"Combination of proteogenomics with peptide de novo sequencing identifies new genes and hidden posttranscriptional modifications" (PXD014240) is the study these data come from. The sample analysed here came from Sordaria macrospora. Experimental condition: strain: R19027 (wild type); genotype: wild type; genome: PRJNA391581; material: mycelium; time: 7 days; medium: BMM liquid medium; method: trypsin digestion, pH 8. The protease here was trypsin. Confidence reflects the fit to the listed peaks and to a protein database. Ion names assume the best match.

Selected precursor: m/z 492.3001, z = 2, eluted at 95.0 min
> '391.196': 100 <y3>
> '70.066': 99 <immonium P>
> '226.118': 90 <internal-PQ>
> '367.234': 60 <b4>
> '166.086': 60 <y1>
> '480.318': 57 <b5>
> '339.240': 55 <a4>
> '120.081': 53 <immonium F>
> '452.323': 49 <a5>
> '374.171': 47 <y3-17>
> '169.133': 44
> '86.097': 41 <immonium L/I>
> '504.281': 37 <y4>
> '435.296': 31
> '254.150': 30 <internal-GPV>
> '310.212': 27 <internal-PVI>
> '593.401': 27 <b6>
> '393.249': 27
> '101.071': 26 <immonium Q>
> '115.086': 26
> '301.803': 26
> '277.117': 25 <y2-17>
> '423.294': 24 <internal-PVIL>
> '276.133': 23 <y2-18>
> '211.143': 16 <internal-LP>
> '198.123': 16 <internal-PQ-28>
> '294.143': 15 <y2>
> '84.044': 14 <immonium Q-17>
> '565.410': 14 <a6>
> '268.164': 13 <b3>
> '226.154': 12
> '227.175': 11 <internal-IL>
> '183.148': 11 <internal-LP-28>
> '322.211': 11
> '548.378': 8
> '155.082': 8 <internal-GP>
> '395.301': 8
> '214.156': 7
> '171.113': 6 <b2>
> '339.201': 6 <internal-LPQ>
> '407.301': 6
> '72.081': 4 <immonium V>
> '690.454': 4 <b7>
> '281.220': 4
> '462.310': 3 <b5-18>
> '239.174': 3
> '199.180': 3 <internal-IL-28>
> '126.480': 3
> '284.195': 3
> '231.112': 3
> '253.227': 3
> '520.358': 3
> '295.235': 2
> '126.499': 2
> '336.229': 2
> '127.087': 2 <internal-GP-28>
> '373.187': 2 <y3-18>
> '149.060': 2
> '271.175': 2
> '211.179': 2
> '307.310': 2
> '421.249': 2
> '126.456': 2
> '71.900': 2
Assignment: LGPVILPQF
Estimated confidence: 0.99
Chemical formula: C49H78N10O11 | Precursor mass error: +0.5 ppm | Explained intensity: 82% | From protein: TNT domain-containing protein (SMACR_01206, A0A8S8ZUK3) | Organism: Sordaria macrospora | Precursor neutral mass: 982.586 Da | Termini: one end was not made by the enzyme | Stretches of unproven order: L1-G2